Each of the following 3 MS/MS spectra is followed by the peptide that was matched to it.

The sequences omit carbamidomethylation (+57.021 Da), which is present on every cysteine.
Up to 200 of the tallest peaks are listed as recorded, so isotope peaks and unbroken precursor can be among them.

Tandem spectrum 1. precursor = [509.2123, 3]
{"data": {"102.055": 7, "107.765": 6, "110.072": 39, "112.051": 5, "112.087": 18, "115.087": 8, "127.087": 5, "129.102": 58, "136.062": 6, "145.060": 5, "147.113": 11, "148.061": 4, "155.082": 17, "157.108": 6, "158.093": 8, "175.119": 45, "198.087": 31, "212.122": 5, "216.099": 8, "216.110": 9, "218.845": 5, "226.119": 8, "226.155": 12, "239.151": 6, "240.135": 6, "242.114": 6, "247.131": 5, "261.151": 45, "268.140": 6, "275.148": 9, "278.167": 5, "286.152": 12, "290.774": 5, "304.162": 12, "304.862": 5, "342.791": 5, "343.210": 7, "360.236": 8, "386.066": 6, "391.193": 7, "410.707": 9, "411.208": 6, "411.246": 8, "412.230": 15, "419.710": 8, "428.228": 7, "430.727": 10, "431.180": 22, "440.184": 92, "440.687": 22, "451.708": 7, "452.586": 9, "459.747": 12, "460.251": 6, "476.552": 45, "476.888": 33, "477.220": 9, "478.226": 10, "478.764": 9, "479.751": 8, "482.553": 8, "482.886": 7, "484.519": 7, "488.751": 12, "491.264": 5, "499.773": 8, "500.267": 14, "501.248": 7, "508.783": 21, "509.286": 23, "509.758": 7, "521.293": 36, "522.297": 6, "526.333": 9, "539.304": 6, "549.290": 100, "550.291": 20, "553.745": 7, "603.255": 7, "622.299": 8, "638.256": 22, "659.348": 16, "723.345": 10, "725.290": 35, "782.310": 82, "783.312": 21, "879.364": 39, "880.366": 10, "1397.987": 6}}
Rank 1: RSVS(+79.97)HPGSCSSER, probability 85% or RS(+79.97)VSHPGSCSSER, probability 15%
Molecular formula: C55H93N22O25PS
Bonds covered: 9 of 12
Source protein: Pleckstrin homology domain-containing family A member 3 (PLEKHA3, Q9HB20)
Organism: Homo sapiens
Fragment annotation (best match): 175.119 -> y1 | 304.162 -> y2 | 391.193 -> y3 | 478.226 -> y4 | 638.256 -> y5 | 725.290 -> y6 | 782.310 -> y7 | 879.364 -> y8 | 440.184 -> y8++ | 343.210 -> b3 | 157.108 -> y1-H2O | 158.093 -> y1-NH3 | 286.152 -> y2-H2O | 431.180 -> y8-H2O++ | 412.230 -> b4-H3PO4 | 549.290 -> b5-H3PO4 | 275.148 -> b5-H3PO4++ | 476.552 -> prec-H3PO4+++ | 127.087 -> int(PG-CO) | 145.060 -> int(GS) | 155.082 -> int(PG) | 242.114 -> int(PGS) | 102.055 -> imm(E) | 110.072 -> imm(H) | 112.087 -> imm(R-NH3) | 440.687 -> y8++ M+1 | 476.888 -> prec-H3PO4+++ M+1 | 477.220 -> prec-H3PO4+++ M+2 | 550.291 -> b5-H3PO4 M+1 | 783.312 -> y7 M+1 | 880.366 -> y8 M+1

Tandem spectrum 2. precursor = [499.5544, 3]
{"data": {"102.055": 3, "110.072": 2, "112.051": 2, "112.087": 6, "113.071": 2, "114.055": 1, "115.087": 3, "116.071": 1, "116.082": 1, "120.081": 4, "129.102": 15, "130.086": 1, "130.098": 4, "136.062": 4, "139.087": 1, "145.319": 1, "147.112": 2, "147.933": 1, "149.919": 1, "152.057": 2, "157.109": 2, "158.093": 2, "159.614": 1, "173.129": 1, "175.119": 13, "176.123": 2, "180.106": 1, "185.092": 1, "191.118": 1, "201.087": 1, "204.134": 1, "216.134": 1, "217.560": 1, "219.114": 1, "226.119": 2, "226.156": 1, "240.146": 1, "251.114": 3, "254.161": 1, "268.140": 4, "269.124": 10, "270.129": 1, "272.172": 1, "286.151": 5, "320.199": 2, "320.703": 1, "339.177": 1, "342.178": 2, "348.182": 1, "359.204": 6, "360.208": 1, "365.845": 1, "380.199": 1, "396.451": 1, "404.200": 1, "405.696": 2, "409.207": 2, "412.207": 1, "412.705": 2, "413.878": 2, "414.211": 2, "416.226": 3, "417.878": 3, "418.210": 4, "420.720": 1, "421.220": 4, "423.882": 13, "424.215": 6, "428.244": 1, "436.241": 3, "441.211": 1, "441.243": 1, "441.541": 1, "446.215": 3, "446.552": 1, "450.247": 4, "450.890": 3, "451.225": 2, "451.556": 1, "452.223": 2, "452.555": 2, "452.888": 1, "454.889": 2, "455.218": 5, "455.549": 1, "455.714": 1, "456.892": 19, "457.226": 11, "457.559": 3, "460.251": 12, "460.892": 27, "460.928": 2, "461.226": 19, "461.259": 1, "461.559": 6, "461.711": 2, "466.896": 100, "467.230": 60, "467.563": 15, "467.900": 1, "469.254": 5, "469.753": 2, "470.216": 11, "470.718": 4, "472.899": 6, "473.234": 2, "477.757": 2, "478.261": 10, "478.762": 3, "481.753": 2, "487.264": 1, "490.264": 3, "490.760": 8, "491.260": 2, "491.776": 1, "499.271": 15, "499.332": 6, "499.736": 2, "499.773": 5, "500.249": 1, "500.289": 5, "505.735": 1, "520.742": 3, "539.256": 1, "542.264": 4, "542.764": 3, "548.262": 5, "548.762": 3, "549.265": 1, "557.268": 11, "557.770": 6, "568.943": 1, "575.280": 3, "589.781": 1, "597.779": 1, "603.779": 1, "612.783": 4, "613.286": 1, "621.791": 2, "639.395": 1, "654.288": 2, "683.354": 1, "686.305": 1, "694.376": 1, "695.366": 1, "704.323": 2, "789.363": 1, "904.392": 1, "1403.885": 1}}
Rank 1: ERPS(+79.97)SREDTPSR, probability 90% or ERPSS(+79.97)REDTPSR, probability 5%
Molecular formula: C55H94N21O26P
Bonds covered: 6 of 11
Source protein: Tight junction protein 2 (TJP2, Q9UDY2)
Organism: Homo sapiens
Fragment annotation (best match): 175.119 -> y1 | 359.204 -> y3 | 180.106 -> y3++ | 460.251 -> y4 | 575.280 -> y5 | 704.323 -> y6 | 286.151 -> b2 | 157.109 -> y1-H2O | 158.093 -> y1-NH3 | 342.178 -> y3-NH3 | 557.268 -> y5-H2O | 686.305 -> y6-H2O | 268.140 -> b2-H2O | 269.124 -> b2-NH3 | 452.223 -> b4-H3PO4 | 539.256 -> b5-H3PO4 | 348.182 -> b6-H3PO4++ | 412.705 -> b7-H3PO4++ | 470.216 -> b8-H3PO4++ | 520.742 -> b9-H3PO4++ | 612.783 -> b11-H3PO4++ | 102.055 -> a1 | 466.896 -> prec-H3PO4+++ | 185.092 -> int(PS) | 254.161 -> int(RP) | 112.087 -> imm(R-NH3) | 176.123 -> y1 M+1 | 270.129 -> b2-NH3 M+1 | 360.208 -> y3 M+1 | 467.230 -> prec-H3PO4+++ M+1 | 467.563 -> prec-H3PO4+++ M+2 | 467.900 -> prec-H3PO4+++ M+3 | 470.718 -> b8-H3PO4++ M+1 | 613.286 -> b11-H3PO4++ M+1

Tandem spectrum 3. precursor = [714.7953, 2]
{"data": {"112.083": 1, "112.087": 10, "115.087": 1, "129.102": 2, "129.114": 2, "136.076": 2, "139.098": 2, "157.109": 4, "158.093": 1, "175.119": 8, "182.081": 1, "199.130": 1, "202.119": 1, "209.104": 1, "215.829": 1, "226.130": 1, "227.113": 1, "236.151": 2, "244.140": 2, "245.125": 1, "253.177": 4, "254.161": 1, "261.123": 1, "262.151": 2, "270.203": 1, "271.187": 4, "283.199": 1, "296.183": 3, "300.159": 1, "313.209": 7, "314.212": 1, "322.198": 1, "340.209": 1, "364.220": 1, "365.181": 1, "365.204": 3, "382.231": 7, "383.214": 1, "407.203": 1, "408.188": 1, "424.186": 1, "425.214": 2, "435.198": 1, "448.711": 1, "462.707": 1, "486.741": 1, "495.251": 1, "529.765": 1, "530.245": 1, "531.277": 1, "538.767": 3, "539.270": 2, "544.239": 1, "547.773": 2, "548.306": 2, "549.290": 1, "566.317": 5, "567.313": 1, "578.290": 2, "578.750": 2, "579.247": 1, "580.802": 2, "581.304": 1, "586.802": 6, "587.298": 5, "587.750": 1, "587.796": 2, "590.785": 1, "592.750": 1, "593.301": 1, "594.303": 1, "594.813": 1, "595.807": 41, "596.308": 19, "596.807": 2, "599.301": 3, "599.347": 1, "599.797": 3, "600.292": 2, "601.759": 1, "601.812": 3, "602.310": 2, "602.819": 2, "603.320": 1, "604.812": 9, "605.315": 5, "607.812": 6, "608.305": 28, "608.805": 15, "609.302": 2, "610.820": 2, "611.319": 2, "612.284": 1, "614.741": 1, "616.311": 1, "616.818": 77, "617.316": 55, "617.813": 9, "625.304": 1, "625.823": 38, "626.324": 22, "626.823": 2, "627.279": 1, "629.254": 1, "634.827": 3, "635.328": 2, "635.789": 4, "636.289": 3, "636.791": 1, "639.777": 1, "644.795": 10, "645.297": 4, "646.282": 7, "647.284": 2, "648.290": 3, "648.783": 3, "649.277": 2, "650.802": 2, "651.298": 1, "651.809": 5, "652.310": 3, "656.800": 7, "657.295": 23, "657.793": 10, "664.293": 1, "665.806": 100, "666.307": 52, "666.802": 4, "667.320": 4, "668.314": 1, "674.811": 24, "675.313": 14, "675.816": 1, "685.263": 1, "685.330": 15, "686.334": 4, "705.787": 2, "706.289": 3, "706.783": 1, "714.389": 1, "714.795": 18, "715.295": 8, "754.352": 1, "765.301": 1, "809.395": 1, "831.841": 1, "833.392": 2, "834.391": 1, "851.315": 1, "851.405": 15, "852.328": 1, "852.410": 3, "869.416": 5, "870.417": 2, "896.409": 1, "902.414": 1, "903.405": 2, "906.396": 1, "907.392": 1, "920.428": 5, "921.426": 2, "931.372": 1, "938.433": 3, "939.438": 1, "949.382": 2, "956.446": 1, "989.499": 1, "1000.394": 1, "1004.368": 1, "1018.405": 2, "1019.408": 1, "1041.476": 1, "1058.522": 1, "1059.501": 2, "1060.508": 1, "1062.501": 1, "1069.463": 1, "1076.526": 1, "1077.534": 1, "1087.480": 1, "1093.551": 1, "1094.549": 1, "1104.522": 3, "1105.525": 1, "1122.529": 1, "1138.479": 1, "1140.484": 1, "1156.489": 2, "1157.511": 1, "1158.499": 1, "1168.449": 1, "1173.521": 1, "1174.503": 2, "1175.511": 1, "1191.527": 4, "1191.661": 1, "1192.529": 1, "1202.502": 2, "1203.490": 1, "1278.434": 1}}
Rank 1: RRS(+79.97)PS(+79.97)PYYSR, probability 95% or RRS(+79.97)PSPYYS(+79.97)R, probability 5%
Molecular formula: C55H87N19O22P2
Bonds covered: 6 of 9
Fragment annotation (best match): 175.119 -> y1 | 262.151 -> y2 | 425.214 -> y3 | 685.330 -> y5 | 949.382 -> y7 | 313.209 -> b2 | 1004.368 -> b7 | 157.109 -> y1-H2O | 158.093 -> y1-NH3 | 244.140 -> y2-H2O | 245.125 -> y2-NH3 | 407.203 -> y3-H2O | 408.188 -> y3-NH3 | 667.320 -> y5-H2O | 754.352 -> y6-H3PO4 | 851.405 -> y7-H3PO4 | 931.372 -> y7-H2O | 1018.405 -> y8-H3PO4 | 1174.503 -> y9-H3PO4 | 587.750 -> y9-H3PO4++ | 296.183 -> b2-NH3 | 382.231 -> b3-H3PO4 | 646.282 -> b5-H3PO4 | 906.396 -> b7-H3PO4 | 1069.463 -> b8-H3PO4 | 1156.489 -> b9-H3PO4 | 578.750 -> b9-H3PO4++ | 129.114 -> a1 | 665.806 -> prec-H3PO4++ | 705.787 -> prec-H2O++ | 714.795 -> prec++ | 424.186 -> int(PYY) | 112.087 -> imm(R-NH3) | 136.076 -> imm(Y) | 314.212 -> b2 M+1 | 579.247 -> b9-H3PO4++ M+1 | 647.284 -> b5-H3PO4 M+1 | 666.307 -> prec-H3PO4++ M+1 | 666.802 -> prec-H3PO4++ M+2 | 668.314 -> y5-H2O M+1 | 686.334 -> y5 M+1 | 706.289 -> prec-H2O++ M+1 | 706.783 -> prec-H2O++ M+2 | 715.295 -> prec++ M+1 | 852.410 -> y7-H3PO4 M+1 | 907.392 -> b7-H3PO4 M+1 | 1019.408 -> y8-H3PO4 M+1 | 1157.511 -> b9-H3PO4 M+1 | 1158.499 -> b9-H3PO4 M+2 | 1175.511 -> y9-H3PO4 M+1

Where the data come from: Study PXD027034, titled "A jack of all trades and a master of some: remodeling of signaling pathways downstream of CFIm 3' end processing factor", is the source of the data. organism=Homo sapiens. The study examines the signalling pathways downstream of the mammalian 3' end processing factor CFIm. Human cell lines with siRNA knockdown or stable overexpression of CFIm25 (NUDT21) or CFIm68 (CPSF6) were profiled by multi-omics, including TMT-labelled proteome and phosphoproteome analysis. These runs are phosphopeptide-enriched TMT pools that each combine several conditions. Acquisition instrument: Q Exactive HF.